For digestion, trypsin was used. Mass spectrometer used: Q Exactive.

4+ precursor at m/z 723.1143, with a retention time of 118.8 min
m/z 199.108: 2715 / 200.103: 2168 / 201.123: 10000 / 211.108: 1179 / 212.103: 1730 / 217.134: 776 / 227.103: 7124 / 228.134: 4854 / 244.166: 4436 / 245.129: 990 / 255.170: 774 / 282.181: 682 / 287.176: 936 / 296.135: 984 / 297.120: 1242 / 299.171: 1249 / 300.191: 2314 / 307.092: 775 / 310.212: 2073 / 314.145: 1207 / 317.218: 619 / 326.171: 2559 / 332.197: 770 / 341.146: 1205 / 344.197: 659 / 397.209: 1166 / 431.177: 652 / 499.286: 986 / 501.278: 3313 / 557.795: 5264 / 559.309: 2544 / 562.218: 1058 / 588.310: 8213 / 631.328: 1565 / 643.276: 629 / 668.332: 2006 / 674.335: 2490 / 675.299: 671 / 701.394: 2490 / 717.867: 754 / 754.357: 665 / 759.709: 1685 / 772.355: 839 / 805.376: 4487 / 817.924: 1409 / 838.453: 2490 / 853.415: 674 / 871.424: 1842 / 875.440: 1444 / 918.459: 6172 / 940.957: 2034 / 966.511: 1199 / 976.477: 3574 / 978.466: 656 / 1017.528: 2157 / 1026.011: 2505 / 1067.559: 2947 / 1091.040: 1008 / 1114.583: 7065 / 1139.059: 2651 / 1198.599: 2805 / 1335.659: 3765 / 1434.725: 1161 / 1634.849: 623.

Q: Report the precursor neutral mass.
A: The calculation (m/z − 1.00728) × 4 returns 2888.428 Da.

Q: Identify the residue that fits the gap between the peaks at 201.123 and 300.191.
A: Observed 99.068, residue mass 99.068, matched to valine (V).

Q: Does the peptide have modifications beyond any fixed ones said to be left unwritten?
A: Modifications to report: none.

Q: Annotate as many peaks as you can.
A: 501.278 (y4) | 588.310 (y5) | 701.394 (y6) | 838.453 (y7) | 966.511 (y8) | 1067.559 (y9) | 1198.599 (y10) | 1335.659 (y11) | 668.332 (y11^2+) | 1434.725 (y12) | 717.867 (y12^2+) | 1634.849 (y14) | 817.924 (y14^2+) | 875.440 (y15^2+) | 940.957 (y16^2+) | 976.477 (y17^2+) | 1026.011 (y18^2+) | 1139.059 (y20^2+) | 759.709 (y20^3+) | 201.123 (b2) | 300.191 (b3) | 499.286 (b5) | 282.181 (b3-H2O) | 199.108 (internal-PT) | 200.103 (internal-QA) | 212.103 (internal-NP) | 227.103 (internal-PE) | 228.134 (internal-VQ) | 299.171 (internal-VQA) | 314.145 (internal-QAN) | 326.171 (internal-PEV) | 341.146 (internal-NPE) | 397.209 (internal-PEVA) | 643.276 (internal-PEVAMD)

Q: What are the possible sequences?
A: SLVQANPEVAMDSIVHMTQHISPTQR - 99%